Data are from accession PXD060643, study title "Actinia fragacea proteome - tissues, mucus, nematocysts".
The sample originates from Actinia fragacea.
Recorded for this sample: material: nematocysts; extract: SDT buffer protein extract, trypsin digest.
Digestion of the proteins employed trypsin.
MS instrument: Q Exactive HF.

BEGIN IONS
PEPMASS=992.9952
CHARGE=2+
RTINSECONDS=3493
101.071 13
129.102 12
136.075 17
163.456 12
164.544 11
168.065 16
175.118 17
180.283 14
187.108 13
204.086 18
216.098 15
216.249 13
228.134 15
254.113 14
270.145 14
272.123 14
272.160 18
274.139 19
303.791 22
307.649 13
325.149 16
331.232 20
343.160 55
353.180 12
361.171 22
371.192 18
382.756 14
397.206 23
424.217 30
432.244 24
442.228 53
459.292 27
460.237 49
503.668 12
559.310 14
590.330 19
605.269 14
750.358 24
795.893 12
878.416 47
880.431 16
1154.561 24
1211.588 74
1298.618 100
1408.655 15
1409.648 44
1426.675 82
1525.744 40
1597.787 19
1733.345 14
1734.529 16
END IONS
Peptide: VSTTAVQSGYIQC[+57.0215]MGAALK
Posterior probability: 99%
Close rivals: -
PTMs: carbamidomethylation on C13 | Elemental formula: C84H141N23O28S2 | Calculated monoisotopic mass: 1983.9758 Da | Mass error: +0.0 ppm | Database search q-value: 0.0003
Peak identities: {"y(12)": 1298.618, "y(13)": 1426.675, "y(11)": 1211.588, "b(5)-H2O": 442.228, "b(5)": 460.237, "y(8)": 878.416, "y(13)-NH3": 1409.648, "y(14)": 1525.744, "y(5)": 459.292, "y(7)": 750.358, "y(10)": 1154.561, "a(5)": 432.244, "int. STTA": 361.171, "y(3)": 331.232, "y(6)": 590.330, "int. TTA": 274.139, "int. TAV": 272.160, "b(4)-H2O": 371.192, "imm Y": 136.075, "y(13)-H2O": 1408.655, "int. VQ": 228.134, "int. QS": 216.098, "b(6)": 559.310, "b(3)-H2O": 270.145, "b(2)": 187.108, "imm Q": 101.071, "y(1)-H2O": 129.102}